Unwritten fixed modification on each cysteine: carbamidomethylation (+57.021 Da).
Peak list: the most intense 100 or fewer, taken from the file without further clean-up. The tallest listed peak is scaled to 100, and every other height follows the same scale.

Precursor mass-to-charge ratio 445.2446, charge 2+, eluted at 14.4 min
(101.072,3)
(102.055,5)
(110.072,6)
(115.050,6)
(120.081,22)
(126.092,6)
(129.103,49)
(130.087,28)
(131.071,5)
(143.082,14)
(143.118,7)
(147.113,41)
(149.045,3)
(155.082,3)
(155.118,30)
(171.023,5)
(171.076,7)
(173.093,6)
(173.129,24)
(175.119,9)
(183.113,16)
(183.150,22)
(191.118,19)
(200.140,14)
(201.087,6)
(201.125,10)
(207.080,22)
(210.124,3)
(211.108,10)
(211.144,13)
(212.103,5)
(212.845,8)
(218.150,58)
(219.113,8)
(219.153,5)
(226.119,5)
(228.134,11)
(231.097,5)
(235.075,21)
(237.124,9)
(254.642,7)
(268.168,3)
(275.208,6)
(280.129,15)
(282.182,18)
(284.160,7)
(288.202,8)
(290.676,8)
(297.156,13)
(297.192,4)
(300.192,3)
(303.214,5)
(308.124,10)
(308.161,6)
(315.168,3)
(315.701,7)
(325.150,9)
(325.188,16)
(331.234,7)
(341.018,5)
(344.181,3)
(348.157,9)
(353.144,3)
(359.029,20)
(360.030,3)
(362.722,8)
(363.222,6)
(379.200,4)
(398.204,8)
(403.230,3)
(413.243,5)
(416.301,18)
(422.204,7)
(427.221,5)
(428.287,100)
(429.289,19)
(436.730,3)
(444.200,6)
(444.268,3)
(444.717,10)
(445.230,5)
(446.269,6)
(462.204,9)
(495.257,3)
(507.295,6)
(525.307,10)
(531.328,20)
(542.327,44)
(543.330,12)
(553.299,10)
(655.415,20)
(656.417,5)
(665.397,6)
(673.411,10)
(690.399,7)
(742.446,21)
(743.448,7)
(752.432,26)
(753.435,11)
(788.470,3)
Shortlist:
1. M[Oxidation]SLNPIAK 0.99
Modifications: oxidation on M1
Formula: C38H68N10O12S
Calculated mass: 888.4739 Da
Error: +0.9 ppm
Share of listed intensity explained: 51%
Bond coverage: 7 of 7
Source protein: Rho GTPase-activating protein 36 (ARHGAP36, Q6ZRI8)
Neutral mass: 888.475 Da
Residues whose order the peaks leave open: none
Identified fragments:
m/z 428.287: y4
m/z 218.150: y2
m/z 129.103: y1-H2O
m/z 542.327: y5
m/z 147.113: y1
m/z 130.087: y1-NH3
m/z 207.080: a2
m/z 235.075: b2
m/z 742.446: y7
m/z 655.415: y6
m/z 429.289: y4 isotope
m/z 282.182: int(PIA)
m/z 325.188: int(LNP)
m/z 200.140: y2-H2O
m/z 297.156: int(SLN-H2O)
m/z 543.330: y5 isotope
m/z 201.125: y2-NH3
m/z 525.307: y5-NH3
m/z 348.157: b3
m/z 462.204: b4
m/z 362.722: y7-H2O++
m/z 398.204: b4-CH4SO
m/z 331.234: y3
m/z 171.076: b2-CH4SO
m/z 743.448: y7 isotope
m/z 284.160: b3-CH4SO
m/z 363.222: y7-H2O++ isotope
m/z 413.243: prec-CH4SO++
m/z 656.417: y6 isotope
m/z 219.153: y2 isotope
m/z 436.730: prec-NH3++
m/z 315.168: int(SLN)
m/z 495.257: b5-CH4SO

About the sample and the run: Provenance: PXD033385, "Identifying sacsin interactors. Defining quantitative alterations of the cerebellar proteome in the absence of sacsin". Species in the dataset: Homo sapiens and Mus musculus. Mouse cerebellum lysed in 8 M urea, in-solution trypsin digestion, label-free nLC-ESI-MS/MS on Orbitrap Exploris 480; sacsin immunoprecipitation eluates from differentiated SH-SY5Y cells analysed on Q Exactive HF. Experimental condition: strain: SH-SY5Y; material: SH-SY5Y cells differentiated into neurons; genotype: wild type; treatment: anti-sacsin immunoprecipitation; extract: sacsin immunoprecipitation eluate; method: Q Exactive HF. Digestion of the proteins employed trypsin. Fragmented using HCD.